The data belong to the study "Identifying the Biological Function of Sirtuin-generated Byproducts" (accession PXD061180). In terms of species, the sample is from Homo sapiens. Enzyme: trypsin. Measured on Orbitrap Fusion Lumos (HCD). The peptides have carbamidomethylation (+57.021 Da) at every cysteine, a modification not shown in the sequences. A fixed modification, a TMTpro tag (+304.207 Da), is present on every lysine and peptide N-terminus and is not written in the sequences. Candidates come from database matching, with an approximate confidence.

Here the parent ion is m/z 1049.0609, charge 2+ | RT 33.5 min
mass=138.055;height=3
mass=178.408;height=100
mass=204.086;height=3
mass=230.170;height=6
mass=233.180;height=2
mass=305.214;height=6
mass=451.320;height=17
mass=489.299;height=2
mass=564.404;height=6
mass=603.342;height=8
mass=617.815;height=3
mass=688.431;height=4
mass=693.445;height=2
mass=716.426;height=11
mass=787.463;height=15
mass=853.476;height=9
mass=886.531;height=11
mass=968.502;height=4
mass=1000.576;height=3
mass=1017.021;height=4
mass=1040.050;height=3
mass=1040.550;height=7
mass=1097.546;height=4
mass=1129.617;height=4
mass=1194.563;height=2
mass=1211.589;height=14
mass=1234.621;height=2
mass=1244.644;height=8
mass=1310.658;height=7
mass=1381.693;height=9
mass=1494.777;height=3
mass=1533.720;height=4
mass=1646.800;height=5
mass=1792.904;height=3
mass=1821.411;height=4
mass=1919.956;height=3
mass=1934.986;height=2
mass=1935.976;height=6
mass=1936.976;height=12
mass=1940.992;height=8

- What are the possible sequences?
  PSNLAVNEDCELK, 99%

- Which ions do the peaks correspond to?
  305.214 (tag ion), 451.320 (y1), 489.299 (b2), 564.404 (y2), 603.342 (b3), 688.431 (a4), 693.445 (y3), 716.426 (b4), 787.463 (b5), 853.476 (y4), 886.531 (b6), 968.502 (y5), 1000.576 (b7), 1040.050 (parent-H2O^2), 1040.550 (parent-NH3^2), 1097.546 (y6), 1129.617 (b8), 1194.563 (y7-NH3), 1211.589 (y7), 1244.644 (b9), 1310.658 (y8), 1381.693 (y9), 1494.777 (y10), 1533.720 (b11), 1646.800 (b12)